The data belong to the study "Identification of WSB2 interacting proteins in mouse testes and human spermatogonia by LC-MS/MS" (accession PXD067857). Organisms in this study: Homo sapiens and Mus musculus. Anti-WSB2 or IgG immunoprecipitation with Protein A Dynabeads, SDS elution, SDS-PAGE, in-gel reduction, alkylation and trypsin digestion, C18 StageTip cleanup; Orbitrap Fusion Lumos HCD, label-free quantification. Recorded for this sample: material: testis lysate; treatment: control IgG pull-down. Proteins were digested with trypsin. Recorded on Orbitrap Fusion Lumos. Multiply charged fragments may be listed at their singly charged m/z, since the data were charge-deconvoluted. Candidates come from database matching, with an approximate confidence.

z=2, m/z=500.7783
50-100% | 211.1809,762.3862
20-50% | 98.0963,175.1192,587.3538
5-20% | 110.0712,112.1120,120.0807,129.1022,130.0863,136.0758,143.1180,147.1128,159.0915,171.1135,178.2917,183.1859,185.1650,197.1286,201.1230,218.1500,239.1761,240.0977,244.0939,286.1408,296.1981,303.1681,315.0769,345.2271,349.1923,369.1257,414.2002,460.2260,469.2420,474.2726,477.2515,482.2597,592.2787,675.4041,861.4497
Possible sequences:
1) (+26)-IVGLDQMAK (probable, 85%)
2) something unlisted (unlikely, 15%)
Theoretical neutral mass: 999.5423 Da
Precursor mass error: -0.3 ppm
Matched intensity: 62%
Bond coverage: 8 of 8
Precursor neutral mass: 999.542 Da
Assignments: y1 +K (147.1128), y2 +A (218.1500), y3 +M (349.1923), y4 +Q (477.2515), y5 +D (592.2787), y7 +GL (762.3862), y8 +V (861.4497), b2 +(+26)-IV (239.1761), b3 +G (296.1981), y1-H2O (129.1022), y1-NH3 (130.0863), y2-NH3 (201.1230), y4-NH3 (460.2260), a1 (112.1120), a2 (211.1809), internal GL-CO (143.1180), internal GL (171.1135), internal DQ (244.0939), internal GLD (286.1408), internal GLDQ (414.2002)